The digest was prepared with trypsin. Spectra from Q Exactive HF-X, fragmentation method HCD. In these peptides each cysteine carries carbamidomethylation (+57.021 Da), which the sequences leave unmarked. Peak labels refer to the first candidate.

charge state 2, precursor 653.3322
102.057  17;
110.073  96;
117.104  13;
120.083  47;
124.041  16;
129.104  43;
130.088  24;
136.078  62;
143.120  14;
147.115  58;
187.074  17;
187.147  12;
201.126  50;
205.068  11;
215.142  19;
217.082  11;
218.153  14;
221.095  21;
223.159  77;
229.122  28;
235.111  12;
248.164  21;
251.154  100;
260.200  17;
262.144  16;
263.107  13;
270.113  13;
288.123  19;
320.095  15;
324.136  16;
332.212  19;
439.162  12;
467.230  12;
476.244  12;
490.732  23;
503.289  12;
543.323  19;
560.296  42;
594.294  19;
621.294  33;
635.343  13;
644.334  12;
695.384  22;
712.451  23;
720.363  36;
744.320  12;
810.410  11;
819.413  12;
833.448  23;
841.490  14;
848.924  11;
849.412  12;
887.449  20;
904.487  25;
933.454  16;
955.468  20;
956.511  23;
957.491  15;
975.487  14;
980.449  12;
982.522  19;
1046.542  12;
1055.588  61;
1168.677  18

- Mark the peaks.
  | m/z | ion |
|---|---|
| 147.115 | y1 +K |
| 248.164 | y2 +T |
| 982.522 | y8 |
| 560.296 | y9++ +H |
| 187.074 | b2 +DA |
| 324.136 | b3 +H |
| 439.162 | b4 +D |
| 129.104 | y1-H2O |
| 130.088 | y1-NH3 |
| 102.057 | imm. E |
| 110.073 | imm. H |
| 136.078 | imm. Y |

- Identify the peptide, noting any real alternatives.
  DAHDLETLYTK (99%)